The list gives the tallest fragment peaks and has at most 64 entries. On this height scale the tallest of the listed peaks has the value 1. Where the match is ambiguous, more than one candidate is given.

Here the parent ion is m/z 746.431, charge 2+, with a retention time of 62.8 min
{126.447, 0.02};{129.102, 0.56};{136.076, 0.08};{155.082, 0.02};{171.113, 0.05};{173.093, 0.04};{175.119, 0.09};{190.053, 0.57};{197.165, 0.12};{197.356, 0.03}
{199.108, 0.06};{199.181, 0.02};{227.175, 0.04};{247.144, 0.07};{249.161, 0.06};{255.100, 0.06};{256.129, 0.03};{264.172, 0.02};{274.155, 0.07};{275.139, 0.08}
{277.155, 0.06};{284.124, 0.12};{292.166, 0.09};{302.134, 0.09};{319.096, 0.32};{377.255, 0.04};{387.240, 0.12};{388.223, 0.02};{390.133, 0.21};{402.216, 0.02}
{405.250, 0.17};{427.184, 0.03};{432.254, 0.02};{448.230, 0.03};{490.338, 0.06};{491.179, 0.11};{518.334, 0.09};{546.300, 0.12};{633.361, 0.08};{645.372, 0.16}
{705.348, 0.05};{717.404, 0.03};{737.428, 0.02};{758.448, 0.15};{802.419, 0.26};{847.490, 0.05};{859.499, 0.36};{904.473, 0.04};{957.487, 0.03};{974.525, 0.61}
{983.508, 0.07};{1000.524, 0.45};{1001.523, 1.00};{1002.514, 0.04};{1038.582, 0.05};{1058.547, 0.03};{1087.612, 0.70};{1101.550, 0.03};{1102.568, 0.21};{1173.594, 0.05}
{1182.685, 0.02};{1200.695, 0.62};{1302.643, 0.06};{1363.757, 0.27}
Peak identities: [(175.119, "y1 +R"), (432.254, "y4 +GLS"), (546.300, "y5 +N"), (645.372, "y6 +V"), (758.448, "y7 +L"), (859.499, "y8 +T"), (974.525, "y9 +D"), (1087.612, "y10 +L"), (1200.695, "y11 +I"), (1363.757, "y12 +Y"), (292.166, "b2 +KY"), (405.250, "b3 +I"), (518.334, "b4 +L"), (633.361, "b5 +D"), (847.490, "b7 +TL"), (1182.685, "y11-H2O"), (274.155, "b2-H2O"), (275.139, "b2-NH3"), (387.240, "b3-H2O"), (388.223, "b3-NH3"), (264.172, "a2"), (377.255, "a3"), (490.338, "a4"), (737.428, "parent-H2O^2"), (171.113, "internal-GL"), (199.181, "internal-IL-CO"), (227.175, "internal-IL"), (249.161, "internal-YI-CO"), (277.155, "internal-YI"), (136.076, "Imm-Y")]
Shortlist:
1) KYILDTLVNGLSR (99%)
Mods: none
Formula: C67H114N18O20
Calculated mass: 1490.8457 Da
From protein: glutamine--fructose-6-phosphate transaminase (isomerizing) (SMACR_00314, A0A8S9A5X9)
Protein positions: 17-29
Residues whose order the peaks leave open: G10-S12

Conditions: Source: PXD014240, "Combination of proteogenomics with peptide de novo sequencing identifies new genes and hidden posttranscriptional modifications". The sample under study is from Sordaria macrospora. Experimental condition: strain: R19027 (wild type); genotype: wild type; genome: PRJNA391581; material: mycelium; time: 7 days; medium: BMM liquid medium; method: trypsin digestion, pH 8. Peptides were produced with trypsin as the protease.